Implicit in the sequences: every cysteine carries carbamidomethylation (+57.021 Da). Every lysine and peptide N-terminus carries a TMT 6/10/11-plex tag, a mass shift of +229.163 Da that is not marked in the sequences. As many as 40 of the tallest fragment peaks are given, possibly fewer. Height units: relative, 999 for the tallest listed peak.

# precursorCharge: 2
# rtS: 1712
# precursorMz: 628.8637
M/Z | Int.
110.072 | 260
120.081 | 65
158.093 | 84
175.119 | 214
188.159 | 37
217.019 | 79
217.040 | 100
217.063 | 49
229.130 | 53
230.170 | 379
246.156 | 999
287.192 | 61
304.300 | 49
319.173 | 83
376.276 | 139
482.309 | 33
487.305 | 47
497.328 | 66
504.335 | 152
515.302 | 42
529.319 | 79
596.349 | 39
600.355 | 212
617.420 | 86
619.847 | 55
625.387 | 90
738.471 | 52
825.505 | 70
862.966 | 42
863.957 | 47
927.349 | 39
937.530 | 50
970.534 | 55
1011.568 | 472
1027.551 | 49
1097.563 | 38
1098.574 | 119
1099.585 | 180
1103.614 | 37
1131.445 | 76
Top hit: GPIQLSADAR
Match probability: 99%
Modified residues: only the fixed ones
Molecular formula: C51[13C]4H94N15[15N]O17
Monoisotopic mass: 1255.7087 Da
Intensity explained: 53%
Bonds covered: 7 of 9
Observed mass: 1255.713 Da
Residues whose order the peaks leave open: P2-I3, A7-D8
Fragment annotation:
* 158.093 = y1-NH3
* 175.119 = y1
* 229.130 = y2-NH3
* 230.170 = intact tag
* 246.156 = y2
* 287.192 = b1
* 497.328 = b3
* 625.387 = b4
* 738.471 = b5
* 825.505 = b6
* 970.534 = y9
* 1011.568 = b8

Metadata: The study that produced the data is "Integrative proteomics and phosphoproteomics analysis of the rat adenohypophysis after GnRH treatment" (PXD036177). Origin (species): Rattus norvegicus. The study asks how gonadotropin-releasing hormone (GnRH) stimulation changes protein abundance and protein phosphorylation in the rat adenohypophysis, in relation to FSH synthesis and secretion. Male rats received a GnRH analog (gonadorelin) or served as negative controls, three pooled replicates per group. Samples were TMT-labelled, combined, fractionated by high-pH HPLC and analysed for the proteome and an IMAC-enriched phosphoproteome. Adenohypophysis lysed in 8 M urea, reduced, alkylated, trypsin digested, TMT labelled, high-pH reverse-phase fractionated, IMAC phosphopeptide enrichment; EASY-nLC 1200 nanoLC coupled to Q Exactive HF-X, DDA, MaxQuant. Protease: trypsin. Fragmentation technique: HCD.